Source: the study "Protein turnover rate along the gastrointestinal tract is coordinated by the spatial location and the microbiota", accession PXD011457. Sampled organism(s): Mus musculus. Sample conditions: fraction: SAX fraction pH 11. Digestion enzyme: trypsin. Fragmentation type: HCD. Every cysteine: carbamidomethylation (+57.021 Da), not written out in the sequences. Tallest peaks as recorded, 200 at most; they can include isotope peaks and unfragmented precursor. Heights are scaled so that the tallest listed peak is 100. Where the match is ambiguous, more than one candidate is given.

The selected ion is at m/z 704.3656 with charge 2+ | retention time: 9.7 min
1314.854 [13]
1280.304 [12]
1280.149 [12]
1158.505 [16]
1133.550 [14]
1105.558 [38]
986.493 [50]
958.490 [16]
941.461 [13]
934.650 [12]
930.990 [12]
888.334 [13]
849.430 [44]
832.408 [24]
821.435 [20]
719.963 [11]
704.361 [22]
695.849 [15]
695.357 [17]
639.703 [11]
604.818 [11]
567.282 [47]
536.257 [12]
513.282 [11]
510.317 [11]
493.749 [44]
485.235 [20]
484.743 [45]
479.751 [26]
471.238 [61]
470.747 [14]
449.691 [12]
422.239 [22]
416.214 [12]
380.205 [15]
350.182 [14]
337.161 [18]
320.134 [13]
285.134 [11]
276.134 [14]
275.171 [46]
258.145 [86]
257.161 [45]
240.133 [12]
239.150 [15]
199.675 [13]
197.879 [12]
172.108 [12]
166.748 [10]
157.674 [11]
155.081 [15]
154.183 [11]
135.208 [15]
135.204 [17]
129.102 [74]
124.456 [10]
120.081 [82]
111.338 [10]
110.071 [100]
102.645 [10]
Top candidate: QAHLRNEHFQK - very strong
Molecular formula: C61H94N22O17
Calculated mass: 1406.7167 Da
Mass error: -0.1 ppm
Bonds covered: 6 of 10
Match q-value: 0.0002
Protein: Desmoplakin (Dsp, E9Q557)
Residues: 1689-1699
Organism: Mus musculus
Measured neutral mass: 1406.717 Da
Assigned peaks: 110.071: immonium H, 120.081: immonium F, 129.102: y1-H2O, 172.108: a2, 257.161: y2-H2O, 258.145: y2-NH3, 275.171: y2, 276.134: int(FQ), 285.134: int(HF), 320.134: b3-NH3, 337.161: b3, 416.214: b7-H2O²⁺, 422.239: y3, 471.238: y7-NH3²⁺, 479.751: y7²⁺, 484.743: b8-H2O²⁺, 485.235: b8-NH3²⁺, 493.749: b8²⁺, 567.282: b9²⁺, 604.818: y9²⁺, 695.357: prec-H2O²⁺, 695.849: prec-NH3²⁺, 704.361: prec²⁺, 821.435: a7, 832.408: b7-NH3, 849.430: b7, 941.461: y7-NH3, 958.490: y7, 986.493: b8, 1105.558: a9, 1133.550: b9